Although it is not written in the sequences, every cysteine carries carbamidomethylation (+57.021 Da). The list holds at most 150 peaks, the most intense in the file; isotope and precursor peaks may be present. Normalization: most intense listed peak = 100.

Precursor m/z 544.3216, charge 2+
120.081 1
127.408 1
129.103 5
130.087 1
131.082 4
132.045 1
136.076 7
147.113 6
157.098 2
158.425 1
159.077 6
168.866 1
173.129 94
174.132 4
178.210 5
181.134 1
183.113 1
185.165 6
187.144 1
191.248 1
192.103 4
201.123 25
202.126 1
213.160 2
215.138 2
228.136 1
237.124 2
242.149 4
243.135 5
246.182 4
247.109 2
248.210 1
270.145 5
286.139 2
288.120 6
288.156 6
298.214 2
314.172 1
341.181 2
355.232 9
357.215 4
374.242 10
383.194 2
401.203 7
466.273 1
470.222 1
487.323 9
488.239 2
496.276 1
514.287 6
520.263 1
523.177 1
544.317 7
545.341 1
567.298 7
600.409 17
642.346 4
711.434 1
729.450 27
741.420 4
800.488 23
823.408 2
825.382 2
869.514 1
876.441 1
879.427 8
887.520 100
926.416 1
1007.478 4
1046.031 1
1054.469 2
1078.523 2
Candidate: SLSAELLQVK (confidence 99%)
Calculated monoisotopic mass: 1086.6285 Da; Precursor mass error: +0.2 ppm; Intensity explained: 80%; Cleavages seen: 8 of 9; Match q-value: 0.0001; From protein: Centromere-associated protein E-like isoform X1 (LOC113507252, A0A7E5X0I2); Position in protein: 1824-1833; Species: Trichoplusia ni; Observed mass: 1086.629 Da; Order taken from the database: S1-L2
Annotation:
- 129.103: y1-H2O
- 130.087: y1-NH3
- 131.082: internal-SA-CO
- 147.113: y1
- 159.077: internal-SA
- 173.129: a2
- 174.132: a2 isotope
- 183.113: b2-H2O
- 201.123: b2
- 202.126: b2 isotope
- 215.138: internal-EL-CO
- 228.136: internal-QV
- 242.149: internal-LQ
- 243.135: internal-EL
- 246.182: y2
- 270.145: b3-H2O
- 288.120: internal-SAE
- 288.156: b3
- 314.172: internal-AEL
- 341.181: b4-H2O
- 355.232: internal-LLQ
- 357.215: y3-NH3
- 374.242: y3
- 401.203: internal-LSAE
- 470.222: b5-H2O
- 487.323: y4
- 488.239: b5
- 600.409: y5
- 711.434: y6-H2O
- 729.450: y6
- 800.488: y7
- 869.514: y8-H2O
- 887.520: y8

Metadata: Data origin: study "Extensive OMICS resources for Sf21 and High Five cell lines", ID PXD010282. The study's record names Spodoptera frugiperda and Trichoplusia ni. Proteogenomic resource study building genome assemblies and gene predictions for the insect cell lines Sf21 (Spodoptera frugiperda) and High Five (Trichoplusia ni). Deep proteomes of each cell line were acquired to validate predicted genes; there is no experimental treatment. Sample details: strain: High Five; material: cells; extract: tryptic peptides, high pH reversed-phase prefractionated; method: MaxQuant Andromeda peak list, HCD FTMS. Digestion was done with trypsin. Where isotope peaks gave a fragment's charge, it was converted to its singly charged m/z.